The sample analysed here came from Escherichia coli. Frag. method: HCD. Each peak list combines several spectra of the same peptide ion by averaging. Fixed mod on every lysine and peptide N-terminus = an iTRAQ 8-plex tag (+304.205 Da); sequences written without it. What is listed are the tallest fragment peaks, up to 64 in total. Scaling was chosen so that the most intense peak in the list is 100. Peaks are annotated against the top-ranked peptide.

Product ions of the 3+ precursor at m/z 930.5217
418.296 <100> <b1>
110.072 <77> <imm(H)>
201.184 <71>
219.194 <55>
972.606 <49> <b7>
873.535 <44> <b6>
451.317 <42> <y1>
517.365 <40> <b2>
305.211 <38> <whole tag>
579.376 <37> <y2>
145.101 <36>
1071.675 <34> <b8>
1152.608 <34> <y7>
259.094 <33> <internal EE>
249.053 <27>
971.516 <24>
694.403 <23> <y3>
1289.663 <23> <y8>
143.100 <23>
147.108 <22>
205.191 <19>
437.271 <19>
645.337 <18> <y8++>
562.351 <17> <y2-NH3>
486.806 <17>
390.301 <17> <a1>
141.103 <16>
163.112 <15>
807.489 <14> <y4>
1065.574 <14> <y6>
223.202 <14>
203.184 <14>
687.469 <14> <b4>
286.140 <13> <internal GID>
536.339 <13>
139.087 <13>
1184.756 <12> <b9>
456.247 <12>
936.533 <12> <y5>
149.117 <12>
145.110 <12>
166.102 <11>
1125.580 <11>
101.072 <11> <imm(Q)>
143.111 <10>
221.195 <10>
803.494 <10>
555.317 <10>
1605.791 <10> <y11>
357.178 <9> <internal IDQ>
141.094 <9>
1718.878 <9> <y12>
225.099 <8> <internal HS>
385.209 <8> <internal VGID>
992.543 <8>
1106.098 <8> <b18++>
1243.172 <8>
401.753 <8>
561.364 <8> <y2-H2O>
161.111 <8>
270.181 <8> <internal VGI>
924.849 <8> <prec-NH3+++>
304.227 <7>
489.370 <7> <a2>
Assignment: IVGIDAVVLSTQHSEEIDQK (99%)
Modified residues: only the fixed ones
Molecular formula: C108[13C]14H205N31[15N]2O40
Matched intensity: 60%
Bonds covered: 15 of 19
Protein's organism: Escherichia coli